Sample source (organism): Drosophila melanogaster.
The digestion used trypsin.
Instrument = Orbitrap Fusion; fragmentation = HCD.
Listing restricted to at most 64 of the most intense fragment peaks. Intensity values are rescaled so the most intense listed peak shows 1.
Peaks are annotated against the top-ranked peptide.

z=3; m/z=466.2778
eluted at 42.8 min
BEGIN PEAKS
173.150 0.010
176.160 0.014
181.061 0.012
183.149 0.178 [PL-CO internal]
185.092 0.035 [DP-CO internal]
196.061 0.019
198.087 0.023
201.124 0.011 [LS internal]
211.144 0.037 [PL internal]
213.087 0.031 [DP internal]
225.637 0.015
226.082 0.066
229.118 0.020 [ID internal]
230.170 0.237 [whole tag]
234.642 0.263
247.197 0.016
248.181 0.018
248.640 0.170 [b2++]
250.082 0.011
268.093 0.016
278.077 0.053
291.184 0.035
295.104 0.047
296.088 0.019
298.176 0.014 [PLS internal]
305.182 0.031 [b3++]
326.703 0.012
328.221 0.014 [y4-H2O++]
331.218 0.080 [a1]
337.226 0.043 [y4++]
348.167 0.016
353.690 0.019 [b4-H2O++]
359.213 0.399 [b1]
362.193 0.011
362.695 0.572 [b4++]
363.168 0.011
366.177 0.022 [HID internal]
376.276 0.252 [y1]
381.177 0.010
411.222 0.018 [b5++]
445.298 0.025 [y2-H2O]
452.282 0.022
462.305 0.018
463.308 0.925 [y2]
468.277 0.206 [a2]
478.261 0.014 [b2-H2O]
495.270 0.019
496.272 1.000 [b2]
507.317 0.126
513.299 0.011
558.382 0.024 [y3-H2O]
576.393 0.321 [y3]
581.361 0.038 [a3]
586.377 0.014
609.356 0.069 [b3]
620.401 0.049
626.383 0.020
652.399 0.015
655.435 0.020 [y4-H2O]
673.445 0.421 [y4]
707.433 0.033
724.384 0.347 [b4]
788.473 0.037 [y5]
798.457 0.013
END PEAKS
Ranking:
  [TMT6plex]-EHIDPLSK[TMT6plex] (confidence 0.99)
Mass error: -0.9 ppm; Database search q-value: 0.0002; Protein's organism: Drosophila melanogaster; Neutral mass: 1395.812 Da; Residues the ladder does not order: none